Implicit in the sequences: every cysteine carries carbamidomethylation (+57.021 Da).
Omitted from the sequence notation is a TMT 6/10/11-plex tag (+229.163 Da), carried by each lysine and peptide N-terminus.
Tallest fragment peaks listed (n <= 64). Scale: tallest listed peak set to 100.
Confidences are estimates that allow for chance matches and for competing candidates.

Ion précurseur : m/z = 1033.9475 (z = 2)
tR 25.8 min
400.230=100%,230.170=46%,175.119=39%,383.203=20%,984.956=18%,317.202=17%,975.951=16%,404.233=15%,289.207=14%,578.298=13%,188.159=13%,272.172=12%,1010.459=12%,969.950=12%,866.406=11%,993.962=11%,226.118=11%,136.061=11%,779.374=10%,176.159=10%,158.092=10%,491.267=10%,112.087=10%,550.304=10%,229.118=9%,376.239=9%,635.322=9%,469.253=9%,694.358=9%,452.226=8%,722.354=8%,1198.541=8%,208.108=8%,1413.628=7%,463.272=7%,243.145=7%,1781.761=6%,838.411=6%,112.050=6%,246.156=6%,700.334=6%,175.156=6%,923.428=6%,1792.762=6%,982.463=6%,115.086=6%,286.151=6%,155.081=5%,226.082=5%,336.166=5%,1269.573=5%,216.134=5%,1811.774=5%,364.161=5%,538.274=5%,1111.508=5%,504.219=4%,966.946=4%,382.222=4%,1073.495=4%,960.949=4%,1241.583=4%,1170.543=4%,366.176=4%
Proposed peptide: SSSSGSGSGSTSAGSSS[+79.9663]PGAR [98%]
Modified residues: phosphorylation on S17
Molecular formula: C72[13C]4H129N25[15N]O39P
Precursor error: +2.5 ppm
Bonds covered: 17 of 20
Protein: Aspartyl/asparaginyl beta-hydroxylase (ASPH, Q12797)
Residues: 13-33
Cleavage: one end was not made by the enzyme
Labelled peaks: 175.119: y1 | 246.156: y2 | 400.230: y4 | 317.202: b1 | 404.233: b2 | 491.267: b3 | 578.298: b4 | 635.322: b5 | 722.354: b6 | 779.374: b7 | 866.406: b8 | 923.428: b9 | 1010.459: b10 | 1111.508: b11 | 1198.541: b12 | 1269.573: b13 | 1413.628: b15 | 158.092: y1-NH3 | 286.151: y3-NH3 | 382.222: y4-H2O | 383.203: y4-NH3 | 469.253: y5-H3PO4 | 700.334: y8-H3PO4 | 289.207: a1 | 376.239: a2 | 463.272: a3 | 550.304: a4 | 694.358: a6 | 838.411: a8 | 982.463: a10 | 1170.543: a12 | 1241.583: a13 | 984.956: precursor-H3PO4 2+ | 155.081: int(PG) | 226.118: int(PGA) | 112.087: Imm-R-NH3 | 230.170: cleaved tag

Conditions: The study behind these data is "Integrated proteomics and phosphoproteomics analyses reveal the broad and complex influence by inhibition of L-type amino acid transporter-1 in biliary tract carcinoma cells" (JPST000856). The sample comes from Homo sapiens. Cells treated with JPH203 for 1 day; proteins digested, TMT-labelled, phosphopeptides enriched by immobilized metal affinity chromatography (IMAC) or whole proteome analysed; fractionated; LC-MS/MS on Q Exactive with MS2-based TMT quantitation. Enzyme: trypsin. Analysis was carried out on Q Exactive.